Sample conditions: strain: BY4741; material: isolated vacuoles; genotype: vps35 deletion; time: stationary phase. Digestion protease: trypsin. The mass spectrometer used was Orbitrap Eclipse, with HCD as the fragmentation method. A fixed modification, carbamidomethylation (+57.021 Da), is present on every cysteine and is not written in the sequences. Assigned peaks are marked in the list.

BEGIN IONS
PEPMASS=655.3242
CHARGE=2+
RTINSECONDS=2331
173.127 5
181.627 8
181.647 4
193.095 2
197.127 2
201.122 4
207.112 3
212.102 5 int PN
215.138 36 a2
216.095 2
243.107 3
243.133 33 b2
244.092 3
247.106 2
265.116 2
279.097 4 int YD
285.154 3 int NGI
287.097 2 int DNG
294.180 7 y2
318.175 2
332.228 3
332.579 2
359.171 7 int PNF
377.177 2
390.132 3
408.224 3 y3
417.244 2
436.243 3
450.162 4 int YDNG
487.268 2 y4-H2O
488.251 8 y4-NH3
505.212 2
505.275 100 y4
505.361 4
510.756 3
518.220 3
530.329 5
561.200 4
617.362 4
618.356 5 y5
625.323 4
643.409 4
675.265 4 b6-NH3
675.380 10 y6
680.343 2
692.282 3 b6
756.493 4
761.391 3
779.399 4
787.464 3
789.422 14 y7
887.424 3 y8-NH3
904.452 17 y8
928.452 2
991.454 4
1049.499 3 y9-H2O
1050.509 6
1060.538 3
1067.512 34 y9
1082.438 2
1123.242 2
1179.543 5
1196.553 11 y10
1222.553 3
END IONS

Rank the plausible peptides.
1. IEYDNGIPNFK (0.99)

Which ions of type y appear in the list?
y2, y3, y4, y5, y6, y7, y8, y9 and y10.

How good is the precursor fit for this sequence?
The expected m/z is 655.3248, making the error -0.9 ppm.

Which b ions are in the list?
b2 and b6.

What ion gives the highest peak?
mz=505.275; ion=y4; description=the last 4 residues (PNFK), charge 1+